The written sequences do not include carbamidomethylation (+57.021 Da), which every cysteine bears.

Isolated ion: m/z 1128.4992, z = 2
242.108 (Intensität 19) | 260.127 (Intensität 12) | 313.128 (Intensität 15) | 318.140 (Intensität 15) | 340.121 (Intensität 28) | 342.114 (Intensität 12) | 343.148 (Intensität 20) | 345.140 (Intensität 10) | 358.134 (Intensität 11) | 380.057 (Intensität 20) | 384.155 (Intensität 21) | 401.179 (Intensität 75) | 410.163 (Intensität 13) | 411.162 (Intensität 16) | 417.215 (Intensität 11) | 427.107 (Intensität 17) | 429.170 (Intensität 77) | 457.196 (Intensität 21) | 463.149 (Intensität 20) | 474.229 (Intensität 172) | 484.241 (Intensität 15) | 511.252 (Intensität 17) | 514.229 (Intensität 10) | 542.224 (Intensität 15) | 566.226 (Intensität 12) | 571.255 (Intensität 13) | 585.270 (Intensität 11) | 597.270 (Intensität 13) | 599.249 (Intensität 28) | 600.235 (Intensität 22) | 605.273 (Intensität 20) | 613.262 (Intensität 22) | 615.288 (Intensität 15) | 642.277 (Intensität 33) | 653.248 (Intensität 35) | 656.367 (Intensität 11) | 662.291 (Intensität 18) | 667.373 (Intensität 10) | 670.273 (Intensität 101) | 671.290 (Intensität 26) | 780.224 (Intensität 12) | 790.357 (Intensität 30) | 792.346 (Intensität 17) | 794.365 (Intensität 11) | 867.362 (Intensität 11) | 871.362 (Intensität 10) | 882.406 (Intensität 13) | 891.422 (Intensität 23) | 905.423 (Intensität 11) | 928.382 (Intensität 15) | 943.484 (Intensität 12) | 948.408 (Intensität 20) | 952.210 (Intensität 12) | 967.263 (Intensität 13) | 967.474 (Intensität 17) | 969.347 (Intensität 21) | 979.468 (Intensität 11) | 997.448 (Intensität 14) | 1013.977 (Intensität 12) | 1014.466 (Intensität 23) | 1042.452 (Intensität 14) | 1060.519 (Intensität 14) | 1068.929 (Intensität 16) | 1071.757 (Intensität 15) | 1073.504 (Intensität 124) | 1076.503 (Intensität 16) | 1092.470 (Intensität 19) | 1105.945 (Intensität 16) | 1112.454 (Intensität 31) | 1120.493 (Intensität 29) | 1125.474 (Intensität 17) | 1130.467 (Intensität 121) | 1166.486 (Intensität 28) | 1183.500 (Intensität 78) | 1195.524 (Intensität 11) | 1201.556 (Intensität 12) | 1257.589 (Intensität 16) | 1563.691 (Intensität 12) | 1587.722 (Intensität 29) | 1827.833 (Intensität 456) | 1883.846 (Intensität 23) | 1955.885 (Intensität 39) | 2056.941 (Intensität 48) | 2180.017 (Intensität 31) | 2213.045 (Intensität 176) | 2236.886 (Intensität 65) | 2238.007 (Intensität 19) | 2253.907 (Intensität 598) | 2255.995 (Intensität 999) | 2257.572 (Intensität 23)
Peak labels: no assignments
Peptide call: none found
Measured neutral mass: 2254.984 Da

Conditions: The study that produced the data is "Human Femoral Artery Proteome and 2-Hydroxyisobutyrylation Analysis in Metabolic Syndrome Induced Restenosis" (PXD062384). Taxonomy: Homo sapiens. The study examines how metabolic syndrome relates to restenosis after stenting in peripheral arterial disease, profiling the proteome and lysine 2-hydroxyisobutyrylation (Khib) in human femoral artery tissue. Whole-proteome and Khib-modified peptide analyses were performed on restenotic vessels from patients with and without metabolic syndrome. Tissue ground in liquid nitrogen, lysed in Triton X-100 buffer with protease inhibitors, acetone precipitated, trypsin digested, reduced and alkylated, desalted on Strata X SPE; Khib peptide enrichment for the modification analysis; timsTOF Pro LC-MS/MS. The proteins underwent trypsin digestion. Measurements were performed with timsTOF Pro as the instrument. Fragment m/z values are singly charged equivalents where a charge could be assigned, and as recorded otherwise.